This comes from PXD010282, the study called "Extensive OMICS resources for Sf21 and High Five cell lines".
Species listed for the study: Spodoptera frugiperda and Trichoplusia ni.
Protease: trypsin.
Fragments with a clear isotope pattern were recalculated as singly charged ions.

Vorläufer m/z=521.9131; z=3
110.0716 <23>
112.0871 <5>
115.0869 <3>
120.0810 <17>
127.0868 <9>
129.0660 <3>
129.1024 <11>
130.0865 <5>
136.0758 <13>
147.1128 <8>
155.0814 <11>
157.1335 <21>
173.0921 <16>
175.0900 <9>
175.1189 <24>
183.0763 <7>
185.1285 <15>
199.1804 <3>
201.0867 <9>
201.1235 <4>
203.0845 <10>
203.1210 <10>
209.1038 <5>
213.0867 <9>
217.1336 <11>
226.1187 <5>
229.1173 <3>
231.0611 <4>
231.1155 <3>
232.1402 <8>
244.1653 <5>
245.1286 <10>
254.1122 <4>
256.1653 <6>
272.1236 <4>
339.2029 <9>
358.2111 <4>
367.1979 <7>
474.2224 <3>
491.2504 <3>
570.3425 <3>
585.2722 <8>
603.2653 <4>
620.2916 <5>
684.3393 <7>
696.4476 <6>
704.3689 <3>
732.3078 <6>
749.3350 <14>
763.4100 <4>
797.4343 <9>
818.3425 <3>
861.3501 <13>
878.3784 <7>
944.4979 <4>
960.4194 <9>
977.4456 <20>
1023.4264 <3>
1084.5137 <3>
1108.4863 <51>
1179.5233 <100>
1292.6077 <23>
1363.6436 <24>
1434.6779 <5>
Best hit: EAALAMVEEEC(cam)RR (0.99)
Theoretical neutral mass: 1562.7181 Da | Error: -0.4 ppm | Matched intensity: 66% | Backbone bonds with an ion: 11 of 12 | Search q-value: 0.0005 | Precursor neutral mass: 1562.717 Da
Peak assignments:
110.0716 <23> ?
112.0871 <5> imm. R-17
115.0869 <3> ?
120.0810 <17> ?
127.0868 <9> ?
129.0660 <3> ?
129.1024 <11> ?
130.0865 <5> ?
136.0758 <13> ?
147.1128 <8> ?
155.0814 <11> ?
157.1335 <21> internal-AL-28
173.0921 <16> a2
175.0900 <9> internal-AM-28
175.1189 <24> y1
183.0763 <7> b2-18
185.1285 <15> internal-AL
199.1804 <3> ?
201.0867 <9> b2
201.1235 <4> internal-VE-28
203.0845 <10> internal-AM
203.1210 <10> internal-MV-28
209.1038 <5> ?
213.0867 <9> ?
217.1336 <11> ?
226.1187 <5> ?
229.1173 <3> internal-VE
231.0611 <4> ?
231.1155 <3> internal-MV
232.1402 <8> ?
244.1653 <5> ?
245.1286 <10> ?
254.1122 <4> b3-18
256.1653 <6> internal-AAL
272.1236 <4> b3
339.2029 <9> ?
358.2111 <4> ?
367.1979 <7> b4-18
474.2224 <3> y3-17
491.2504 <3> y3
570.3425 <3> ?
585.2722 <8> ?
603.2653 <4> y4-17
620.2916 <5> y4
684.3393 <7> ?
696.4476 <6> ?
704.3689 <3> ?
732.3078 <6> y5-17
749.3350 <14> y5
763.4100 <4> ?
797.4343 <9> ?
818.3425 <3> ?
861.3501 <13> y6-17
878.3784 <7> y6
944.4979 <4> ?
960.4194 <9> y7-17
977.4456 <20> y7
1023.4264 <3> ?
1084.5137 <3> ?
1108.4863 <51> y8
1179.5233 <100> y9
1292.6077 <23> y10
1363.6436 <24> y11
1434.6779 <5> y12